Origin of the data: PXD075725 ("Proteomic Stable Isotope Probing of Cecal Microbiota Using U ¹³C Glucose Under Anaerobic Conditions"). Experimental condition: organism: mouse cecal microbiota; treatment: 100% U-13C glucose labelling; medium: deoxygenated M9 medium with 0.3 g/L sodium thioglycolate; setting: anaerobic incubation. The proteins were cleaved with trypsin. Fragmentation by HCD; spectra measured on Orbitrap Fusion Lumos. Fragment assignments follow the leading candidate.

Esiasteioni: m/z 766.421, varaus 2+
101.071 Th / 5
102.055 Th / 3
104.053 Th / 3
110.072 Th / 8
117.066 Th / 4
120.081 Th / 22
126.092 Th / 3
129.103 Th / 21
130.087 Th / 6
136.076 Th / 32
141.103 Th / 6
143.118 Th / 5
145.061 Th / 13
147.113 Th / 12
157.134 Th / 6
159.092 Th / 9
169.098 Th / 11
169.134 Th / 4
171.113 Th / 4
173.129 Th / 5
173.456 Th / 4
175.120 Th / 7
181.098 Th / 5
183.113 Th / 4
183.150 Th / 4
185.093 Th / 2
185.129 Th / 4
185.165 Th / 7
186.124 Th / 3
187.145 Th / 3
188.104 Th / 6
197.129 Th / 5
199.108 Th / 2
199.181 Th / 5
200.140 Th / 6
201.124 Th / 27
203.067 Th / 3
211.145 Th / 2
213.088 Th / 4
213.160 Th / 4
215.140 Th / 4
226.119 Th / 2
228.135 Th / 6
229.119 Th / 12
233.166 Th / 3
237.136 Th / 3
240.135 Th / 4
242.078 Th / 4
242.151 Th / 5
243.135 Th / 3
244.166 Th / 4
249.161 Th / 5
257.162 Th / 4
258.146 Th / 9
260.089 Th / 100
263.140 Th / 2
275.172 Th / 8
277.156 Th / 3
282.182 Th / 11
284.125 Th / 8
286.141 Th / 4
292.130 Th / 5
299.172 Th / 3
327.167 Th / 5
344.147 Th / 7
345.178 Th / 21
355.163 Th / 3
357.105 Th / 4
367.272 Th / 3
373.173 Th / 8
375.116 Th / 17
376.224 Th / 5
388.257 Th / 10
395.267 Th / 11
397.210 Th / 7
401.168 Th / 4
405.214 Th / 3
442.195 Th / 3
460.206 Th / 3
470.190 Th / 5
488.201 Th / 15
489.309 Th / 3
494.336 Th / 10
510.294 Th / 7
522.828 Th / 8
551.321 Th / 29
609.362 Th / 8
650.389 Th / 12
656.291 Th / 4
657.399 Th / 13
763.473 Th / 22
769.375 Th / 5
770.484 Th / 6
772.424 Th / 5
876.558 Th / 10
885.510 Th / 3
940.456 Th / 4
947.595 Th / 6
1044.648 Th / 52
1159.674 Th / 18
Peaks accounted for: 388.257 [y3 +KQI]; 551.321 [y4 +Y]; 650.389 [y5 +V]; 763.473 [y6 +L]; 876.558 [y7 +L]; 947.595 [y8 +A]; 1044.648 [y9 +P]; 522.828 [y9++]; 401.168 [b4]; 488.201 [b5 +S]; 656.291 [b7 +PA]; 769.375 [b8 +L]; 242.151 [y2-H2O]; 243.135 [y2-NH3]; 470.190 [b5-H2O]; 102.055 [a1]; 373.173 [a4]; 460.206 [a5]; 282.182 [internal PAL]; 376.224 [internal LVY]; 395.267 [internal PALL]; 489.309 [internal LLVY]; 494.336 [internal PALLV]; 657.399 [internal PALLVY]; 101.071 [imm. Q]; 136.076 [imm. Y]
Best match: EGDVSPALLVYKQI
Probability correct: 75%
Alternatives: n/a
Precursor neutral mass: 1530.827 Da